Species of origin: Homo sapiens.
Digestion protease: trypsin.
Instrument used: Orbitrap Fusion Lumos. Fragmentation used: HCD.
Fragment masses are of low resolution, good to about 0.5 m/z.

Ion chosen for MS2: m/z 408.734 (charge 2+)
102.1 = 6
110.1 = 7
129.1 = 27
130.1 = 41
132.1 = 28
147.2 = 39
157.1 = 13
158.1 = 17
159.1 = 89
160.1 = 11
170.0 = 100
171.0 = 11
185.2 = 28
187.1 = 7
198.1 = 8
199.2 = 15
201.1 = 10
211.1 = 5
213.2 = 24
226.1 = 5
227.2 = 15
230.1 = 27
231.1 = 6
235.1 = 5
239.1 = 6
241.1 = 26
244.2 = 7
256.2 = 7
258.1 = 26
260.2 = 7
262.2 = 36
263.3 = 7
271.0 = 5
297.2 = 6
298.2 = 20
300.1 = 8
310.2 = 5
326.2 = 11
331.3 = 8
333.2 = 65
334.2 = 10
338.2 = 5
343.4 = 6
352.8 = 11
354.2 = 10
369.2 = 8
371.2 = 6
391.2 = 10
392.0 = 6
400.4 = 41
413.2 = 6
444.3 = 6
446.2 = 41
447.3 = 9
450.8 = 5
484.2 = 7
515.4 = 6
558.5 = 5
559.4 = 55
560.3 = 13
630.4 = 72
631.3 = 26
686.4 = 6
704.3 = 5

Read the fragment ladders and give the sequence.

The neutral mass calculated from the precursor m/z 408.734 and charge 2+ is 815.453 Da.

The y series goes from the C-terminus, and its starting value is water plus a proton (19.018):
y1 147.2: +128.2 = K/Q
y2 262.2: +115.0 = D
y3 333.2: +71.0 = A
y4 446.2: +113.0 = L/I
y5 559.4: +113.2 = L/I
y6 630.4: +71.0 = A
Subtract the last y ion from the whole peptide (MH+): 186.1 = W

b ions: N-terminus first, starting mass one proton (1.007):
b2 258.1: +257.1 = a gap (could be A + W, or E + K/Q, or R + T, in either order)
b3 371.2: +113.1 = L/I
b4 484.2: +113.0 = L/I
Delta (MH+ - H2O - last b): 314.3 = a gap (could be K/Q + W, in either order)

The peptide matched here is WALIADK; its mass is calculated as 815.454 Da. Telling L from I or K from Q takes more than these masses.

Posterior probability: 0.99
Labelled peaks: 630.4: y6, 333.2: y3, 559.4: y5, 446.2: y4, 130.1: y1-NH3, 147.2: y1, 262.2: y2, 129.1: y1-H2O, 230.1: a2, 258.1: b2, 631.3: y6 13C, 560.3: y5 13C, 447.3: y4 13C, 244.2: y2-H2O, 484.2: b4, 371.2: b3